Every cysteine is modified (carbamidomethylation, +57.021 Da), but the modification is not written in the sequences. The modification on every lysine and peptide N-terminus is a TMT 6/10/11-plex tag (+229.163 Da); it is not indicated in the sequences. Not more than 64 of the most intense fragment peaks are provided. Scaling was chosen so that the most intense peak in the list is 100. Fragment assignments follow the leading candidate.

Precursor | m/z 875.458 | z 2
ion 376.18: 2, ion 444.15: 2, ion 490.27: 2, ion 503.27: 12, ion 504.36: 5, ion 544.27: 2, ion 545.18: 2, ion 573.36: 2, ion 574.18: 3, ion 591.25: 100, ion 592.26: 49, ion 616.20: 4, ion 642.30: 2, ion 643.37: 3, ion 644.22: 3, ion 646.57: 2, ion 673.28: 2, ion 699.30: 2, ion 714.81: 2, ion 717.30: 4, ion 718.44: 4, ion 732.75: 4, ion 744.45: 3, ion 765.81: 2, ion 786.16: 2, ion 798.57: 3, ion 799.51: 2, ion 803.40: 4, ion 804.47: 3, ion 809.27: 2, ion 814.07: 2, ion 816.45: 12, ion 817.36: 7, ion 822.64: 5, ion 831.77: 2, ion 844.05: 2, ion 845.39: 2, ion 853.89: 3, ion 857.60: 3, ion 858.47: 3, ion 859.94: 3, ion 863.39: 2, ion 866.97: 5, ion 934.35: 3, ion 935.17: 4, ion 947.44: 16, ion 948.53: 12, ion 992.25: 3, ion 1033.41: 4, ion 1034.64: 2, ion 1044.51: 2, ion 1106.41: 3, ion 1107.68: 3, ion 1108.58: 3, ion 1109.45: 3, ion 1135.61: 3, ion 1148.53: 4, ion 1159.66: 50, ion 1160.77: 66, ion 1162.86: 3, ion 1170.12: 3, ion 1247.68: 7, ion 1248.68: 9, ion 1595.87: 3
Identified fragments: y5 at 591.25, y7 +PD at 803.40, y8 +M at 934.35, y9 +V at 1033.41, y11 +LT at 1247.68, b3 +ASD at 503.27, b4 +L at 616.20, b5 +T at 717.30, b6 +V at 816.45, b7 +M at 947.44, b8 +P at 1044.51, b9 +D at 1159.66, y5-NH3 at 574.18, b5-H2O at 699.30, b3 isotope at 504.36, y5 isotope at 592.26, y7 isotope at 804.47, b6 isotope at 817.36, b7 isotope at 948.53
Shortlist:
1. ASDLTVMPDPATFR (secure)
Mods: only the fixed ones; Elemental formula: C74[13C]4H125N18[15N]O24S; Intensity explained: 61%; Cleavages seen: 7 of 13; Species: Paratrimastix pyriformis; Order not shown by the fragments: A1-D3, P10-R14

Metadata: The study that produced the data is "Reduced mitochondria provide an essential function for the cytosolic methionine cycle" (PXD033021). In terms of species, the sample is from Paratrimastix pyriformis. Sample conditions: material: cells; tmt channels: differential centrifugation subcellular fractions (LOPIT). Protein digestion was performed with trypsin. The instrument in this experiment was Orbitrap Fusion; ions were fragmented by CID. MS2 resolution: low (0.5 m/z tolerance).